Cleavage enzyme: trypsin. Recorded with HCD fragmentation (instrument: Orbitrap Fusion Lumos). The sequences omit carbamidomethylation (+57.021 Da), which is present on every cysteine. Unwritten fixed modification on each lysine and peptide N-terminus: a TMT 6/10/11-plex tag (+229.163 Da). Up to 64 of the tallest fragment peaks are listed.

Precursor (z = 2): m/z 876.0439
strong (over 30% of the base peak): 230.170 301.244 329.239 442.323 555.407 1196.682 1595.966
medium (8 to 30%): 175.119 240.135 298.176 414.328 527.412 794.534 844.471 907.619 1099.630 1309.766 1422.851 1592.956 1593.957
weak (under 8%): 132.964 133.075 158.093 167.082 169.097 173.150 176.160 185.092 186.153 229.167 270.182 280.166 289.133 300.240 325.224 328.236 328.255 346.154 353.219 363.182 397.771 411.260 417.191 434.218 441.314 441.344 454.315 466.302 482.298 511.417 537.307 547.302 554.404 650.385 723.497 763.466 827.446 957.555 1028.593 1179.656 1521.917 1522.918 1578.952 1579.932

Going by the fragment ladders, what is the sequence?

The precursor's neutral mass is 1750.073 Da, given m/z 876.0439 and charge 2+.

Starting from water plus a proton (19.018), the y series reads from the C-terminus:
y1 175.119: +156.101 = R
y3 363.182: +188.063 = a gap, perhaps G + M, or S + T
y4 434.218: +71.036 = A
y5 547.302: +113.084 = L/I
y ion 844.471: +297.169 = a stretch of undetermined residues
y ion 957.555: +113.084 = L/I
y ion 1028.593: +71.038 = A
y ion 1099.630: +71.037 = A
y ion 1196.682: +97.052 = P
y ion 1309.766: +113.084 = L/I
y ion 1422.851: +113.085 = L/I
Remainder from the last y ion to MH+: 328.23 = V with the terminal +229.16

b ladder from the N-terminus, baseline proton = 1.007:
b1 329.239: +328.232 = V with the terminal +229.16
b2 442.323: +113.084 = L/I
b3 555.407: +113.084 = L/I
b5 723.497: +168.090 = a gap, perhaps A + P
b6 794.534: +71.037 = A
b7 907.619: +113.085 = L/I

So far the sequence reads VLLPAAL[297.169]LA[188.063]R, with masses in place of the unread parts. L = Leu or Ile.

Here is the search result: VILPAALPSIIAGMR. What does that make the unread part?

- PSI: calculated 297.169, observed 297.169
- GM: calculated 188.062, observed 188.063
The whole peptide comes to 1750.074 Da, against 1750.073 measured.

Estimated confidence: high
Fragment annotation: y1-NH3 = 158.093, int. PS-H2O = 167.082, int. PA = 169.097, y1 = 175.119, int. PS = 185.092, cleaved tag = 230.170, int. PAA = 240.135, int. LPS-H2O = 280.166, y2-NH3 = 289.133, int. LPS = 298.176, a1 = 301.244, b1 = 329.239, y3-NH3 = 346.154, int. LPAA = 353.219, y3 = 363.182, int. LPSI = 411.260, a2 = 414.328, y4-NH3 = 417.191, y4 = 434.218, b2 = 442.323, int. PSIIA = 482.298, a3 = 527.412, int. PAALPS = 537.307, y5 = 547.302, b3 = 555.407, b5 = 723.497, b6 = 794.534, y8-NH3 = 827.446, y8 = 844.471, b7 = 907.619, y9 = 957.555, y10 = 1028.593, y11 = 1099.630, y12-NH3 = 1179.656, y12 = 1196.682, y13 = 1309.766, y14 = 1422.851